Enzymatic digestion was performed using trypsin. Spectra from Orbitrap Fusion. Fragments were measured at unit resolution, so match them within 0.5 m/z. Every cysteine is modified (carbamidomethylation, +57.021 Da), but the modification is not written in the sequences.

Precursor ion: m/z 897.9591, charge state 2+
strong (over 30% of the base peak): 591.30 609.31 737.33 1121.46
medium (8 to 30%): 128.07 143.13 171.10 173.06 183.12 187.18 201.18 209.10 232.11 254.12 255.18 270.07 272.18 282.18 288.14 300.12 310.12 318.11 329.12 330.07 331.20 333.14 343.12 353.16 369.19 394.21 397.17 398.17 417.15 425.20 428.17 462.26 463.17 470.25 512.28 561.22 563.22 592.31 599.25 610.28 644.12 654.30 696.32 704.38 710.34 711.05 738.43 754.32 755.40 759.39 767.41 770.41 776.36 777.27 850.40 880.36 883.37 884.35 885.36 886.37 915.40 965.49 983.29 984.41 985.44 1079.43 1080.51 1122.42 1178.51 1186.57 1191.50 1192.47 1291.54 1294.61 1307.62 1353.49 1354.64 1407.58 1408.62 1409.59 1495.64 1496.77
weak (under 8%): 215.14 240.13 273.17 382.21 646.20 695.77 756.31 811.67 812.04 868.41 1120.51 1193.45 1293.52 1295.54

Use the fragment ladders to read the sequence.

Precursor at m/z 897.9591 and 2+, hence neutral mass 1793.904 Da.

y series, read from the C-terminus, beginning at water plus a proton (19.018):
y2 310.12: +291.10 = possibly C(+57.02) + M, or K/Q + Y
y3 425.20: +115.08 = D
y4 512.28: +87.08 = S
y5 609.31: +97.03 = P
y6 737.33: +128.02 = K/Q
y7 850.40: +113.07 = L/I
y8 965.49: +115.09 = D
y9 1079.43: +113.94 = N
y10 1178.51: +99.08 = V
y11 1307.62: +129.11 = E
y12 1408.62: +101.00 = T
y13 1495.64: +87.02 = S
From the last y ion to the intact peptide (MH+): 299.27 = possibly L/I + W

b series, reading in from the N-terminus, initial value a proton (1.007):
b2 201.18: +200.17 = possibly A + E, or L/I + S, or T + V
b3 300.12: +98.94 = V
b 1186.57: +886.45 = an open gap

Together the steps give (200.17 Da)VSTEVNDL(K/Q)PSD(291.10 Da), with each open stretch written as its mass. I and L are not distinguished.

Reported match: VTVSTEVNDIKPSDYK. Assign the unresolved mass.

200.17 Da is VT, whose residues add up to 200.116.
291.10 Da is YK, whose residues add up to 291.158.
The peptide's calculated mass is 1793.905 Da.

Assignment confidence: 99%
Annotation: a2 = 173.06, b2-H2O = 183.12, b2 = 201.18, a3 = 272.18, b3-H2O = 282.18, b3 = 300.12, y2 = 310.12, b4-H2O = 369.19, y3 = 425.20, b5-H2O = 470.25, y4 = 512.28, y5-H2O = 591.30, b6-H2O = 599.25, y5 = 609.31, y5 isotope = 610.28, y11²⁺ = 654.30, y12-H2O²⁺ = 695.77, y6 = 737.33, y6 isotope = 738.43, y7 = 850.40, y8 = 965.49, y9 = 1079.43, y9 isotope = 1080.51, y10 = 1178.51, b11 = 1186.57, y11 = 1307.62, y12 = 1408.62, y12 isotope = 1409.59, y13 = 1495.64, y13 isotope = 1496.77